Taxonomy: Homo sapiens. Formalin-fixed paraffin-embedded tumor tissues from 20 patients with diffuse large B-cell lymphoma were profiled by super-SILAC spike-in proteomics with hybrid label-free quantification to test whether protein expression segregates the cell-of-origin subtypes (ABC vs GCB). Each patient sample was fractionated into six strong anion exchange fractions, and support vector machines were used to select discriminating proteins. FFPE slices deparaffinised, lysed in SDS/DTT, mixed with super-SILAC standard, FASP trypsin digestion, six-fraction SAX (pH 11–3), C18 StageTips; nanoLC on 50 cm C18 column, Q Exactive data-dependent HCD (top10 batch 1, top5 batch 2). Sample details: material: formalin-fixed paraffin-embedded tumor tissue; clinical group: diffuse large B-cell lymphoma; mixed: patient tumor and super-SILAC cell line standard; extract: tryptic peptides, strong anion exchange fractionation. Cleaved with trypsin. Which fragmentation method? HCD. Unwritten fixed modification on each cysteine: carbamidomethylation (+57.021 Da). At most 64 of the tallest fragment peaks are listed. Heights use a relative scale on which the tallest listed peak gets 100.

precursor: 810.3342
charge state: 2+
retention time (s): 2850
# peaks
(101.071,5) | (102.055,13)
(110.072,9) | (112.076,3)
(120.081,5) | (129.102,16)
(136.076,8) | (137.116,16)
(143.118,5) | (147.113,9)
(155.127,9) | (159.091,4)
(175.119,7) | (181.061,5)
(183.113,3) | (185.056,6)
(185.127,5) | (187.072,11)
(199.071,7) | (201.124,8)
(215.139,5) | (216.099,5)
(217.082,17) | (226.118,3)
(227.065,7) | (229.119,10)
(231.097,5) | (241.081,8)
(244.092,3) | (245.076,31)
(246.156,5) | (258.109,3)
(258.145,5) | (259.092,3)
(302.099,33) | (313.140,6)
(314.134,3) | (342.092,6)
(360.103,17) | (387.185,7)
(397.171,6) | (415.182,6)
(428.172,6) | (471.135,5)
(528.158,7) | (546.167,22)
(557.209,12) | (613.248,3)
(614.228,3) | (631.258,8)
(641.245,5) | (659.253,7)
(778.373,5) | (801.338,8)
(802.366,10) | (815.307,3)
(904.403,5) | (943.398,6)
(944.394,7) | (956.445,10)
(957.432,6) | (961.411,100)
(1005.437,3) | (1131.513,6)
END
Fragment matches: y1 +K 147.113, y8 961.411, y10 +GI 1131.513, b2 +DE 245.076, b3 +D 360.103, b5 +EG 546.167, b6 +I 659.253, y1-H2O 129.102, y2-H2O 258.145, y3-H2O 387.185, y5-NH3 631.258, y8-H2O 943.398, b2-H2O 227.065, b3-H2O 342.092, b4-H2O 471.135, b5-H2O 528.158, b6-H2O 641.245, a2 217.082, int(EG) 187.072, int(EN-CO) 216.099, int(EE-CO) 231.097, int(EE-H2O) 241.081, int(EN) 244.092, int(EE) 259.092, int(DEG) 302.099, int(PSE) 314.134, int(DEGI) 415.182, imm E 102.055
Top hit: DEDEGIPSENEEEK
Probability correct: 0.90
Also possible: none found
Theoretical neutral mass: 1618.6482 Da
Precursor error: +3.5 ppm
Intensity explained: 63%
Backbone bonds with an ion: 6 of 13
Observed mass: 1618.654 Da
Order taken from the database: D1-E2, P7-E13